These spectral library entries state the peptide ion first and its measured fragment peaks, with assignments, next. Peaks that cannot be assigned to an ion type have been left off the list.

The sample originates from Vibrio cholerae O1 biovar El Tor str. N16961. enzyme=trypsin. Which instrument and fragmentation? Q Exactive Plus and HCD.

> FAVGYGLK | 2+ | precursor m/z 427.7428
120.081 [1000] "F immonium"
129.102 [85] "y1-H2O"
130.086 [18] "y1-NH3"
136.076 [15] "Y immonium"
147.113 [77] "y1"
191.118 [441] "a2"
219.112 [192] "b2"
260.197 [23] "y2"
278.113 [87] "internal-GYG"
317.217 [94] "y3"
391.197 [44] "internal-AVGY"
462.271 [44] "y4-H2O"
480.281 [71] "y4"
537.302 [277] "y5"
636.371 [431] "y6"
707.407 [258] "y7"
Confidence in the match: almost certain